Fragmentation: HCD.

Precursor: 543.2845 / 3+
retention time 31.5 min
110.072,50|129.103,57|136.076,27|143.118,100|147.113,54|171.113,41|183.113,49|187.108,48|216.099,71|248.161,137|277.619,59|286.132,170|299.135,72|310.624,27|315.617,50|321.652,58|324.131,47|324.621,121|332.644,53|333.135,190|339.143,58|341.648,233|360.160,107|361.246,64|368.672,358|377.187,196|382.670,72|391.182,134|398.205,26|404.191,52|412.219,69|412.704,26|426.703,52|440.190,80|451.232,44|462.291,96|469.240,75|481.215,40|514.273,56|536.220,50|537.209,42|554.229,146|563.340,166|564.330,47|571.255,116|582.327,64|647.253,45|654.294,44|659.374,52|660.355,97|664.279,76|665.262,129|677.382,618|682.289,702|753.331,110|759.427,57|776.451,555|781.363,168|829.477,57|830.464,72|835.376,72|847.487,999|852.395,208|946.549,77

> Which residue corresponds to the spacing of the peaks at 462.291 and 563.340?
The interval measures 101.049 and matches threonine (T), residue mass 101.048.

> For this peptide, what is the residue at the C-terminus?
Lysine, written K.

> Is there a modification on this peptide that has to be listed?
No modifications to list.

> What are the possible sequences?
SNHTNQVAVNTTITK (confidence 0.99)

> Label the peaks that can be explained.
y8: 847.49
b6: 682.29
y6: 677.38
y7: 776.45
b6^2: 341.65
b8: 852.40
b6-NH3^2: 333.14
b7: 781.36
y5: 563.34
b5: 554.23
y2: 248.16
b7^2: 391.18
b6-NH3: 665.26
VA-CO internal: 143.12
y6-NH3: 660.36
y4: 462.29
b4: 440.19
y9: 946.55
b6-H2O: 664.28
y8-NH3: 830.46
b7-NH3^2: 382.67
b8-NH3: 835.38
TN internal: 216.10
y3: 361.25
b5^2: 277.62
b3: 339.14
y7-NH3: 759.43
y1-H2O: 129.10
y8-H2O: 829.48
y14^3: 514.27
y1: 147.11
b6-H2O^2: 332.64
y6-H2O: 659.37
b8^2: 426.70
b5-H2O: 536.22
imm(H): 110.07
a6: 654.29
b5-NH3: 537.21
VA internal: 171.11
HTNQ internal: 481.22